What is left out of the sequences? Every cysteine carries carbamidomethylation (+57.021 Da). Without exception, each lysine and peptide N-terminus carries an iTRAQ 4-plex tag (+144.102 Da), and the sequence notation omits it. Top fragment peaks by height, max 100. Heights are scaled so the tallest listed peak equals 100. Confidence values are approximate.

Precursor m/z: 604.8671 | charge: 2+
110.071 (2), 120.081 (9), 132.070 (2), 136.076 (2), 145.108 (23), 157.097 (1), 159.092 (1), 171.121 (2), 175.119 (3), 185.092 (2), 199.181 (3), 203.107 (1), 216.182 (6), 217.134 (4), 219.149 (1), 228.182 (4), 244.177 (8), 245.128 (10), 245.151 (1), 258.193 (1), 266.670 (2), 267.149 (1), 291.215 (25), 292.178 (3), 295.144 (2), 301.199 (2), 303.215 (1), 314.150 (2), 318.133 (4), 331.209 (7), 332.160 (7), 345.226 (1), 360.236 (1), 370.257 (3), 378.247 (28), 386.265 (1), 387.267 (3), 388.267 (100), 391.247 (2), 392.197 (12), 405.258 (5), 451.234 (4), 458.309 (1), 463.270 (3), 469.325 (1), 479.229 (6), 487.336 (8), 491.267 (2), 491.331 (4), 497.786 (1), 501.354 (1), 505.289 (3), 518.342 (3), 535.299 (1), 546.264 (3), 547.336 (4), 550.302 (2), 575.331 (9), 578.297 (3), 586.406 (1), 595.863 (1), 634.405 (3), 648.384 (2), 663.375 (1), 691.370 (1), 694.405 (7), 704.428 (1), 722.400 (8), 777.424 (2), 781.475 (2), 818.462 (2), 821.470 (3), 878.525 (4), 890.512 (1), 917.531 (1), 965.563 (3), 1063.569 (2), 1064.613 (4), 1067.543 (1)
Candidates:
  VSPFFVPK (secure, 99%)
Elemental formula: C55[13C]6H93N11[15N]2O12
Calculated mass: 1207.7209 Da
Error: -1.0 ppm
Cleavages seen: 7 of 7
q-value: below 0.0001
Protein's organism: Mus musculus
Fragment matches: {"120.081": "F immonium", "145.108": "whole tag", "157.097": "internal SP-CO", "185.092": "internal SP", "216.182": "a1", "217.134": "internal PF-CO", "244.177": "b1", "245.128": "internal PF", "267.149": "internal FF-CO", "291.215": "y1", "295.144": "internal FF", "303.215": "a2", "314.150": "internal SPF-H2O", "331.209": "b2", "332.160": "internal SPF", "370.257": "y2-H2O", "388.267": "y2", "392.197": "internal PFF", "469.325": "y3-H2O", "479.229": "internal SPFF", "487.336": "y3", "491.267": "internal PFFV", "547.336": "a4", "575.331": "b4", "595.863": "precursor-H2O(2+)", "634.405": "y4", "694.405": "a5", "722.400": "b5", "781.475": "y5", "821.470": "b6", "878.525": "y6", "965.563": "y7"}

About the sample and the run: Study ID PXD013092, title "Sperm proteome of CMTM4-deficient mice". The sample material stems from Mus musculus. Recorded for this sample: material: sperm; itraq mix: Cmtm4 knockout and wild type. Digestion protease: trypsin. The measurements were made on Q Exactive.